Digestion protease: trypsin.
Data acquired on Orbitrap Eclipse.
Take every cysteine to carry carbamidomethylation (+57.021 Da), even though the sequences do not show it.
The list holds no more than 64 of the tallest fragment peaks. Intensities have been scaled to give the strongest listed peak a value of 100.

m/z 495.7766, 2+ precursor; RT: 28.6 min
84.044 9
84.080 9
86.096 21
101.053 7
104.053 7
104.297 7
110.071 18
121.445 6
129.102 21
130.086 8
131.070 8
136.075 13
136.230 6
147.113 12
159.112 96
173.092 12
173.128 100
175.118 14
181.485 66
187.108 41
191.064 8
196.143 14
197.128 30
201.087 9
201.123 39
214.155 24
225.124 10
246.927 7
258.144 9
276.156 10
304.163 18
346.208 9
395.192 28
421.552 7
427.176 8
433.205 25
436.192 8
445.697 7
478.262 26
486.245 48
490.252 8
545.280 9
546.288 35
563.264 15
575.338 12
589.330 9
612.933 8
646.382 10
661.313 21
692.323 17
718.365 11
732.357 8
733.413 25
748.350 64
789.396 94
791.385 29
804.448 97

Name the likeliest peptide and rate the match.
SVASASVIEK
Confidence in the match: 99%
Could also be: none

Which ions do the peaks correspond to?
y(1) at 147.11 | y(2) at 276.16 | y(5) at 575.34 | y(6) at 646.38 | y(7) at 733.41 | y(8) at 804.45 | b(2) at 187.11 | b(3) at 258.14 | y(1)-H2O at 129.10 | y(1)-NH3 at 130.09 | a(2) at 159.11 | imm(E-H2O) at 84.04 | imm(K-NH3) at 84.08 | imm(L/I) at 86.10